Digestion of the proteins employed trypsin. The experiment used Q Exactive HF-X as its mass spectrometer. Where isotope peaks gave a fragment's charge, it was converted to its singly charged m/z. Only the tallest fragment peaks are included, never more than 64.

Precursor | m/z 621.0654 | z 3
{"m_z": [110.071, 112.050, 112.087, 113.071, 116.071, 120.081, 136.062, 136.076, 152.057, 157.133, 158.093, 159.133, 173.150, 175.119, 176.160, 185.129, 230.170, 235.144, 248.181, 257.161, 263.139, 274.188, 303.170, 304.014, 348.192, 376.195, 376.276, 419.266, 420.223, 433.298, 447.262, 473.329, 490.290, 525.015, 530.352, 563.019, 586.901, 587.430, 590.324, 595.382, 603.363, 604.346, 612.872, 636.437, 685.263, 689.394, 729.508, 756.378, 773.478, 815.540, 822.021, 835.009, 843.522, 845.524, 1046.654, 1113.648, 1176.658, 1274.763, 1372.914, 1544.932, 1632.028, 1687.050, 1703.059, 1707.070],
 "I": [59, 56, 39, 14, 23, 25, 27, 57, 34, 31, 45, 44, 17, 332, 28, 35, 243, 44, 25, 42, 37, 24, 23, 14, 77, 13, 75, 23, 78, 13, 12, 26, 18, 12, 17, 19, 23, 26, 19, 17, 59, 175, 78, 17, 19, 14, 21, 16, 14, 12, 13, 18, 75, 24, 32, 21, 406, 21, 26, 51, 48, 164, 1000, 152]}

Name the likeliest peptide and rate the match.
(tmt)-K(tmt)VEK(tmt)VTISNR (99%)

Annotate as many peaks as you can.
  112.087 immonium R-NH3
  158.093 y1-NH3
  175.119 y1
  230.170 whole tag
  376.195 y3
  586.901 b4²⁺
  587.430 b1
  590.324 y5
  636.437 b5²⁺
  689.394 y6
  815.540 b3
  1046.654 y7
  1274.763 y9
  1372.914 b6

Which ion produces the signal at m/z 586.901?
Peak at m/z 586.901, assigned b4²⁺: the first 4 residues (KVEK), charge 2+.

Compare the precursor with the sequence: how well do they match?
Expected m/z 621.0661; deviation -1.2 ppm.

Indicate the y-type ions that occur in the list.
y1, y3, y5, y6, y7 and y9.

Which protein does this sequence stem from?
Heat shock protein HSP 90-beta (HSP90AB1, P08238), residues 574 to 583; the same sequence is also encoded elsewhere (other genes: 1).